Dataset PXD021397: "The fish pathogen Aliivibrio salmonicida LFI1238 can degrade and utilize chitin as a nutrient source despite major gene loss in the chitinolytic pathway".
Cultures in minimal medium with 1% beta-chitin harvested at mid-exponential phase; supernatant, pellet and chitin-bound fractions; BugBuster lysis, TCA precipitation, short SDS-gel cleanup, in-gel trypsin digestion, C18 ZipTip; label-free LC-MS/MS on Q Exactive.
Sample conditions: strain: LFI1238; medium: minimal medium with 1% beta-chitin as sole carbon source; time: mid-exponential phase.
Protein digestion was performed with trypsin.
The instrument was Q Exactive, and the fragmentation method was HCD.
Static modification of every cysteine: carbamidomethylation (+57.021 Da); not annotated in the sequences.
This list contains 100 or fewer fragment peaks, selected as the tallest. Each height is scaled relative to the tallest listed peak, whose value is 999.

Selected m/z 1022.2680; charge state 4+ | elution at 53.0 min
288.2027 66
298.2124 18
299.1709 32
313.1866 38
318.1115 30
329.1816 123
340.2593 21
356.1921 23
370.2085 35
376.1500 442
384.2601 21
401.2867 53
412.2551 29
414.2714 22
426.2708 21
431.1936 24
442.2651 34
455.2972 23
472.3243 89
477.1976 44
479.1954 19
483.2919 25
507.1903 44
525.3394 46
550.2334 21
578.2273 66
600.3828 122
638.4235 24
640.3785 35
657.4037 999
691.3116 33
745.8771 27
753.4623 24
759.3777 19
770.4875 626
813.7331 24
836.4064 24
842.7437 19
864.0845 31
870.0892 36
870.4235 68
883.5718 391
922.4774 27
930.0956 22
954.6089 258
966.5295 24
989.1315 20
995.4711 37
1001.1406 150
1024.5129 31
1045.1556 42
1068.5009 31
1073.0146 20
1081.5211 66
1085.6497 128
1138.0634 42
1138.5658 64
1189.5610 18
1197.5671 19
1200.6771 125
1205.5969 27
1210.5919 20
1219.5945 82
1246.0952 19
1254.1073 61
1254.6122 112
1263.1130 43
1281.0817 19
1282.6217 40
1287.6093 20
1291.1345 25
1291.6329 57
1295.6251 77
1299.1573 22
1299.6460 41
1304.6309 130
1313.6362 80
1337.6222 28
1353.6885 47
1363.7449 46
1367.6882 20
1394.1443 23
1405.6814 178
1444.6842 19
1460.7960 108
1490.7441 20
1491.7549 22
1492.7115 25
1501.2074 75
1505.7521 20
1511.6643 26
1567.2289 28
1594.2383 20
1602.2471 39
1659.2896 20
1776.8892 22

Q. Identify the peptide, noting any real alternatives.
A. TLNLQNTHFANVHGLDRDDLYSTPYDMALIGQALIR, probability 99%

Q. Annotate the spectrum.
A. y2 (288.2027), int ALI (298.2124), int IGQ (299.1709), int QAL (313.1866), int DMA (318.1115), b3 (329.1816), int NLQ (356.1921), int IGQA (370.2085), int PYD (376.1500), y3-NH3 (384.2601), y3 (401.2867), int LIGQ (412.2551), a4 (414.2714), int QALI (426.2708), int DMAL (431.1936), b4 (442.2651), y4-NH3 (455.2972), y4 (472.3243), int TPYD (477.1976), int PYDM (507.1903), int PYDMA (578.2273), y5 (600.3828), y6-NH3 (640.3785), y6 (657.4037), int PYDMAL (691.3116), b13^2 (745.8771), y7-NH3 (753.4623), y7 (770.4875), y8 (883.5718), b8 (922.4774), y9 (954.6089), b26^3 (1001.1406), b28^3 (1068.5009), b19-NH3^2 (1073.0146), b19^2 (1081.5211), y10 (1085.6497), b20^2 (1138.0634), b20^2+i (1138.5658), y11 (1200.6771), b21-H2O^2 (1210.5919), b21^2 (1219.5945), b22-H2O^2 (1254.1073), b11 (1254.6122), b22^2 (1263.1130), b23^2 (1313.6362), b12 (1353.6885), y12 (1363.7449), y13 (1460.7960), b13 (1490.7441), b13+i (1491.7549), b26^2 (1501.2074), b28^2 (1602.2471)

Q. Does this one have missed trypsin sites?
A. Missed after R17; count 1.

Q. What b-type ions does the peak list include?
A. b3, b4, b8, b11, b12, b13, b19, b20, b21, b22, b23, b26 and b28.

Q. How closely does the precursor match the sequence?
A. m/z calculated: 1022.2680. Resulting error: 0.0 ppm.

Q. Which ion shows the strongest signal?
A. The signal at m/z 657.4037 corresponds to y6, namely the last 6 residues (GQALIR), charge 1+.